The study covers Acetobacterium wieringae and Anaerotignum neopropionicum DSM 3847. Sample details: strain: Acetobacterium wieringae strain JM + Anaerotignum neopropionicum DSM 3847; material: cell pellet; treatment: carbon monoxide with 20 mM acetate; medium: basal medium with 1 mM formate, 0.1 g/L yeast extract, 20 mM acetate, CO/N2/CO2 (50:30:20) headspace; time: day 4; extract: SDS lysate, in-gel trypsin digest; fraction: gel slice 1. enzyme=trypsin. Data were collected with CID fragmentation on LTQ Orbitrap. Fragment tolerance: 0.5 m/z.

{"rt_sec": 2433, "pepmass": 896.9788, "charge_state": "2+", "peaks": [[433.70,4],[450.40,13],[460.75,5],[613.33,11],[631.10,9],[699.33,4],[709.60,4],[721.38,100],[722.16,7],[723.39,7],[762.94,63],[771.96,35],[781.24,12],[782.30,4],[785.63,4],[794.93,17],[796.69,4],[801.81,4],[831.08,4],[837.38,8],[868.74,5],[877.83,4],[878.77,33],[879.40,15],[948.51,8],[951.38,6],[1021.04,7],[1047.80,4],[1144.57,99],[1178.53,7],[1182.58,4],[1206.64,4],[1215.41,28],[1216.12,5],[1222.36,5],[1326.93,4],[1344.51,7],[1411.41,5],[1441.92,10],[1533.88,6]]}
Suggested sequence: YSTPEAPVFNQIVSLK, firm
Molecular formula: C83H129N19O25
Calculated mass: 1791.9407 Da
Backbone bonds with an ion: 6 of 15
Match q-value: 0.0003
Measured neutral mass: 1791.943 Da
Assignments:
- 721.38: y13^2
- 1144.57: y10
- 762.94: y14-H2O^2
- 771.96: y14^2
- 1215.41: y11
- 1441.92: y13
- 631.10: b6-H2O
- 948.51: y8
- 1533.88: b14
- 1206.64: a11